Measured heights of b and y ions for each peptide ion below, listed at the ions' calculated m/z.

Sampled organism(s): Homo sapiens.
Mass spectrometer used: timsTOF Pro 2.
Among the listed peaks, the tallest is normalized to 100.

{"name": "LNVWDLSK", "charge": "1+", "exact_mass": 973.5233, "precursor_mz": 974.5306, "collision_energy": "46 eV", "ms2": [[327.203, 27, "b3"], [462.256, 86, "y4"], [513.282, 85, "b4"], [628.309, 72, "b5"], [648.335, 100, "y5"], [741.393, 52, "b6"], [747.404, 62, "y6"], [828.425, 60, "b7"]]}

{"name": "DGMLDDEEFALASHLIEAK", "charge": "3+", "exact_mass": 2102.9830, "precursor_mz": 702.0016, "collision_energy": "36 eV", "ms2": [[304.096, 37, "b3"], [347.193, 44, "y3"], [399.229, 42, "y7(2+)"], [417.180, 25, "b4"], [460.277, 48, "y4"], [491.290, 49, "y9(2+)"], [532.207, 44, "b5"], [573.361, 42, "y5"], [600.343, 53, "y11(2+)"], [647.234, 33, "b6"], [664.864, 41, "y12(2+)"], [710.420, 28, "y6"], [729.385, 15, "y13(2+)"], [786.899, 20, "y14(2+)"], [797.452, 100, "y7"], [844.412, 34, "y15(2+)"], [868.489, 49, "y8"], [900.954, 72, "y16(2+)"], [981.573, 32, "y9"], [1052.610, 58, "y10"], [1199.678, 57, "y11"], [1328.721, 33, "y12"], [1457.763, 46, "y13"]]}

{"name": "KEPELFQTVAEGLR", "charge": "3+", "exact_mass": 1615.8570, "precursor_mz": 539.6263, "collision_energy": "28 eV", "ms2": [[345.224, 40, "y3"], [474.267, 62, "y4"], [484.240, 39, "b4"], [487.253, 75, "b8(2+)"], [545.304, 95, "y5"], [597.324, 100, "b5"], [644.373, 55, "y6"], [744.393, 70, "b6"], [745.420, 60, "y7"], [872.451, 59, "b7"], [873.479, 67, "y8"], [973.499, 57, "b8"], [1020.547, 16, "y9"], [1072.567, 28, "b9"]]}

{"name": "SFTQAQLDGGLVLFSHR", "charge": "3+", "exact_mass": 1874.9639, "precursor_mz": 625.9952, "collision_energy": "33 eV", "ms2": [[336.155, 64, "b3"], [399.210, 49, "y3"], [493.283, 100, "y9(2+)"], [535.251, 26, "b5"], [546.278, 83, "y4"], [550.796, 63, "y10(2+)"], [607.338, 37, "y11(2+)"], [659.362, 67, "y5"], [663.310, 38, "b6"], [671.367, 50, "y12(2+)"], [706.886, 48, "y13(2+)"], [758.431, 42, "y6"], [821.439, 36, "y15(2+)"], [928.536, 27, "y8"], [985.558, 44, "y9"], [1005.464, 34, "b10"], [1100.585, 34, "y10"], [1213.669, 33, "y11"], [1412.765, 40, "y13"]]}

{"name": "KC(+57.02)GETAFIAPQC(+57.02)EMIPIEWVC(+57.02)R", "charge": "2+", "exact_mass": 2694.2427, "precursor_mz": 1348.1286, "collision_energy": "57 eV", "ms2": [[647.282, 81, "b6"], [749.340, 66, "y5"], [794.350, 79, "b7"], [907.434, 46, "b8"], [959.477, 100, "y7"], [978.471, 80, "b9"]]}

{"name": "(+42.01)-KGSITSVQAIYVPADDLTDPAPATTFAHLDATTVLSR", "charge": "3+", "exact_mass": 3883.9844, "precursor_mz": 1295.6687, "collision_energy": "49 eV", "ms2": [[262.151, 14, "y2"], [375.235, 11, "y3"], [556.807, 21, "y10(2+)"], [575.351, 13, "y5"], [665.859, 14, "y12(2+)"], [676.399, 8, "y6"], [716.383, 26, "y13(2+)"], [747.436, 20, "y7"], [766.907, 16, "y14(2+)"], [802.426, 27, "y15(2+)"], [844.430, 10, "b16(2+)"], [850.952, 26, "y16(2+)"], [862.463, 2, "y8"], [886.471, 16, "y17(2+)"], [914.494, 10, "b9"], [934.997, 100, "y18(2+)"], [975.547, 20, "y9"], [992.510, 26, "y19(2+)"], [1009.010, 13, "b19(2+)"], [1027.578, 11, "b10"], [1043.034, 6, "y20(2+)"], [1099.576, 16, "y21(2+)"], [1112.606, 11, "y10"], [1157.090, 17, "y22(2+)"], [1177.100, 5, "b23(2+)"], [1183.643, 8, "y11"], [1190.642, 18, "b11"], [1227.624, 26, "b24(2+)"], [1289.710, 27, "b12"], [1298.648, 17, "y25(2+)"], [1330.711, 13, "y12"], [1348.182, 24, "y26(2+)"], [1429.714, 20, "y27(2+)"], [1455.730, 17, "b28(2+)"], [1486.256, 47, "y28(2+)"], [1512.272, 17, "b29(2+)"], [1700.897, 8, "y16"]]}

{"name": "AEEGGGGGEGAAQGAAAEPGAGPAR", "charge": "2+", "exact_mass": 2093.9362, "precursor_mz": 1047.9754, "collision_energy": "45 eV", "ms2": [[330.130, 22, "b3"], [400.230, 38, "y4"], [625.342, 100, "y7"], [744.279, 93, "b9"], [754.384, 31, "y8"], [801.301, 51, "b10"], [825.421, 73, "y9"], [872.338, 77, "b11"], [896.458, 15, "y10"], [943.375, 51, "b12"], [967.496, 15, "y11"], [1024.517, 98, "y12"], [1128.455, 72, "b14"], [1223.613, 80, "y14"], [1270.529, 33, "b16"], [1341.567, 16, "b17"], [1351.671, 8, "y16"], [1470.609, 8, "b18"], [1537.735, 49, "y18"]]}

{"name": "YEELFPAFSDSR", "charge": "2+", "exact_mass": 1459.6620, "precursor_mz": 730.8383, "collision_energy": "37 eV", "ms2": [[262.151, 17, "y2"], [293.113, 21, "b2"], [377.178, 12, "y3"], [422.156, 31, "b3"], [464.210, 10, "y4"], [535.240, 20, "b4"], [611.278, 18, "y5"], [682.308, 12, "b5"], [682.315, 25, "y6"], [779.361, 41, "b6"], [779.368, 100, "y7"], [850.398, 13, "b7"], [926.437, 40, "y8"], [1039.521, 9, "y9"], [1168.563, 12, "y10"], [1297.606, 20, "y11"]]}

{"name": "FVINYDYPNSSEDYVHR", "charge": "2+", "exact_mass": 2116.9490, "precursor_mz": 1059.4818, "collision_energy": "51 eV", "ms2": [[247.144, 40, "b2"], [312.178, 40, "y2"], [360.228, 48, "b3"], [411.246, 36, "y3"], [474.271, 52, "b4"], [574.310, 55, "y4"], [637.334, 40, "b5"], [689.337, 22, "y5"], [752.361, 87, "b6"], [818.379, 63, "y6"], [905.411, 44, "y7"], [915.425, 63, "b7"], [992.443, 35, "y8"], [1106.486, 89, "y9"], [1126.520, 57, "b9"], [1203.539, 100, "y10"], [1366.602, 42, "y11"], [1481.629, 21, "y12"]]}